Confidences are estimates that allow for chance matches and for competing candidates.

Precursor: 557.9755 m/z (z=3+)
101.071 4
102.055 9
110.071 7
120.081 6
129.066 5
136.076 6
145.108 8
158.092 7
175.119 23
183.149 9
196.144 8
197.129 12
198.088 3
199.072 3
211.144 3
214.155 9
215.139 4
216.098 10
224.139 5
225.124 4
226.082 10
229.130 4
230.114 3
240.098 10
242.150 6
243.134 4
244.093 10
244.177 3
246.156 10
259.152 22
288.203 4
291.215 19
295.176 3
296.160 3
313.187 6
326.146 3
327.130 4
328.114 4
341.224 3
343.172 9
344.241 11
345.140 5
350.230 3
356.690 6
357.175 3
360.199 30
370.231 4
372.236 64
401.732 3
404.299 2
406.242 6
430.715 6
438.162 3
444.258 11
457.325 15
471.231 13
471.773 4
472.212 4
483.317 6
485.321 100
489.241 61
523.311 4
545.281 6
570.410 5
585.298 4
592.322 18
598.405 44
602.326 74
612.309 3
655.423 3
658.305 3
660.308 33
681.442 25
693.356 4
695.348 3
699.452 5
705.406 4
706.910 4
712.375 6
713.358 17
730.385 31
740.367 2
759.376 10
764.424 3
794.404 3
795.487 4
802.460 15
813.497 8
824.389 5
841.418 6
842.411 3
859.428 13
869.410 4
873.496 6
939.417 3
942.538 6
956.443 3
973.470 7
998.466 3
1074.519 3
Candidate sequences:
* (+144.10)-NILLTNEQLENAR - 0.99
Modifications: an iTRAQ 4-plex tag on the N-terminus
Molecular formula: C68[13C]3H122N21[15N]O24
Calculated monoisotopic mass: 1670.9073 Da
Intensity explained: 71%
Bonds covered: 12 of 12
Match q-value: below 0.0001
Protein match: Sideroflexin-1 (Sfxn1, Q99JR1)
Protein's organism: Mus musculus
Neutral mass: 1670.905 Da
Residues the ladder does not order: none
Assignments: 101.071: Imm-Q | 102.055: Imm-E | 145.108: intact tag | 158.092: y1-NH3 | 175.119: y1 | 197.129: LT-H2O internal | 198.088: TN-H2O internal | 214.155: QL-CO internal | 215.139: LT internal | 216.098: TN internal | 225.124: LE-H2O internal | 226.082: NE-H2O internal | 229.130: y2-NH3 | 242.150: QL internal | 243.134: LE internal | 244.093: NE internal | 246.156: y2 | 259.152: b1 | 327.130: TNE-H2O internal | 343.172: y3-NH3 | 344.241: a2 | 345.140: TNE internal | 356.690: y6-H2O^2+ | 357.175: LEN internal | 360.199: y3 | 372.236: b2 | 457.325: a3 | 471.231: y4-H2O | 472.212: y4-NH3 | 485.321: b3 | 489.241: y4 | 570.410: a4 | 585.298: y5-NH3 | 598.405: b4 | 602.326: y5 | 681.442: b5-H2O | 699.452: b5 | 712.375: y6-H2O | 713.358: y6-NH3 | 730.385: y6 | 795.487: b6-H2O | 813.497: b6 | 841.418: y7-H2O | 859.428: y7 | 942.538: b7 | 956.443: y8-NH3 | 973.470: y8 | 1074.519: y9

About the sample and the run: Source species: Mus musculus. Sample details: material: sperm; itraq mix: Cmtm4 knockout and wild type. Digestion protease: trypsin. Note that the instrument was Q Exactive.